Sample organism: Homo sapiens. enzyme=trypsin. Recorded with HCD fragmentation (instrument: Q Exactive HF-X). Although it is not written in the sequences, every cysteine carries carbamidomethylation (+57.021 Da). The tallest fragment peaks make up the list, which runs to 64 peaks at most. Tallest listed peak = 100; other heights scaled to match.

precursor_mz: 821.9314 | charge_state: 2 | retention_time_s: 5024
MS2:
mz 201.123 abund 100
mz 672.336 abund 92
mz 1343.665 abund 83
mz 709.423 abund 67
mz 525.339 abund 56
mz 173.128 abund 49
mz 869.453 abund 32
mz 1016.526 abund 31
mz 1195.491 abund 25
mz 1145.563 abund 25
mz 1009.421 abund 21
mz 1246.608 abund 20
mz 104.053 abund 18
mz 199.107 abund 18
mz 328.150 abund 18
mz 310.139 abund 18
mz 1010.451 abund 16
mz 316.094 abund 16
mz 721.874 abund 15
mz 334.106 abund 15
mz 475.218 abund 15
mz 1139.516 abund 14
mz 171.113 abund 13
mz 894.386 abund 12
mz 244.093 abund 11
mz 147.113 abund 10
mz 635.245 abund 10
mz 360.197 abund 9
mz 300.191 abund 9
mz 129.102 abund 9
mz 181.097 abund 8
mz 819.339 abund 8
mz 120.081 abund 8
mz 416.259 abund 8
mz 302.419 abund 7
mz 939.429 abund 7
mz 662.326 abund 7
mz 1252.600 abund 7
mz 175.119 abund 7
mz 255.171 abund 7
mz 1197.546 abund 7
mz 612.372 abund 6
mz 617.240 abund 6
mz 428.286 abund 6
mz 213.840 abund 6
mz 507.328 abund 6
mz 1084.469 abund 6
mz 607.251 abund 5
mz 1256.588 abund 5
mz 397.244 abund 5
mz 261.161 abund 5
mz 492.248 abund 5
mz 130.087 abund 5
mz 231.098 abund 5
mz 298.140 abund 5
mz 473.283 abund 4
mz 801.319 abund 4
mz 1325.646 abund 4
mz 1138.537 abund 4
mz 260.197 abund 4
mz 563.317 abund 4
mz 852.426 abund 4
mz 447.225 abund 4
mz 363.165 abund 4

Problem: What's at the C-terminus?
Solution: Lysine [K].

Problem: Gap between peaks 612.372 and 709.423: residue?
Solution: They sit 97.051 apart, and that matches proline (P) (residue mass 97.053).

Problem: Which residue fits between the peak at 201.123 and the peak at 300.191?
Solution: It works out to 99.068, which fits valine (V) (residue mass 99.068).

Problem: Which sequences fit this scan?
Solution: SLVPTEFCPSPPALK [99%]

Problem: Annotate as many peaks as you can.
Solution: 147.113 y1+; 260.197 y2+; 428.286 y4+; 525.339 y5+; 612.372 y6+; 709.423 y7+; 869.453 y8+; 1016.526 y9+; 1145.563 y10+; 1246.608 y11+; 1343.665 y12+; 672.336 y12++; 721.874 y13++; 201.123 b2+; 300.191 b3+; 397.244 b4+; 129.102 y1-H2O+; 130.087 y1-NH3+; 852.426 y8-NH3+; 1325.646 y12-H2O+; 173.128 a2+; 171.113 internal PT-CO; 181.097 internal PT-H2O; 199.107 internal PT; 231.098 internal TE; 310.139 internal PTE-H2O; 328.150 internal PTE; 475.218 internal PTEF; 563.317 internal PSPPAL; 635.245 internal PTEFC; 120.081 F immonium

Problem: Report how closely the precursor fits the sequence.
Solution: Referenced to the computed m/z of 821.9291, the error is +2.8 ppm.